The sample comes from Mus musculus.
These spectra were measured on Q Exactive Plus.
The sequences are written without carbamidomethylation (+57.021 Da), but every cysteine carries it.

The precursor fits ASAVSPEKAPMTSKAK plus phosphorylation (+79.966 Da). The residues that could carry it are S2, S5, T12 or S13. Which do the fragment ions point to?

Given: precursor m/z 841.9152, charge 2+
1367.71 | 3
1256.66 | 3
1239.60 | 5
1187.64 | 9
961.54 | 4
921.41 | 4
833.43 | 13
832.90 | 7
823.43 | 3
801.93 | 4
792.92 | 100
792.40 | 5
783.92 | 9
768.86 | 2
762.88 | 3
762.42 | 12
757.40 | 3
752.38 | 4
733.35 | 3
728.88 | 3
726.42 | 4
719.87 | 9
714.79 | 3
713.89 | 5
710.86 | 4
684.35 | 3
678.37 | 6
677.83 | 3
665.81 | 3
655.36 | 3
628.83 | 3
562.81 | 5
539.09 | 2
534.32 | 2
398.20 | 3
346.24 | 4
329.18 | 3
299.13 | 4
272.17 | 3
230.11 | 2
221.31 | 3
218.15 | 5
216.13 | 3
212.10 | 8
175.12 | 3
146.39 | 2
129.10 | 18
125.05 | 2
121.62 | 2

b(4) at 329.18, y(12)^2 at 677.83 and y(14)^2 at 762.88: consistent with S5, not with S2. The ions y(7) at 762.42, y(9) at 961.54 and y(11) at 1187.64 fit S5 and not T12. The fragment evidence, y(7) at 762.42, y(9) at 961.54 and y(11) at 1187.64, agrees with S5 but not with S13. The position is S5, as in ASAVS(ph)PEKAPMTSKAK.

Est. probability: 0.99
Annotation: 129.10: y(1)-H2O | 212.10: b(3)-H2O | 216.13: int(SK) | 218.15: y(2) | 230.11: b(3) | 329.18: b(4) | 346.24: y(3) | 398.20: b(5)-H3PO4 | 534.32: y(5) | 628.83: y(12)-H3PO4^2 | 677.83: y(12)^2 | 678.37: y(13)-H3PO4^2 | 684.35: b(14)-H3PO4^2 | 713.89: y(14)-H3PO4^2 | 719.87: b(15)-H3PO4^2 | 733.35: b(14)^2 | 752.38: b(8)-H3PO4 | 757.40: y(15)-H3PO4^2 | 762.42: y(7) | 762.88: y(14)^2 | 768.86: b(15)^2 | 792.92: prec-H3PO4^2 | 823.43: b(9)-H3PO4 | 832.90: prec-H2O^2 | 921.41: b(9) | 961.54: y(9) | 1187.64: y(11) | 1239.60: b(13)-H3PO4 | 1256.66: y(12)-H3PO4 | 1367.71: b(14)-H3PO4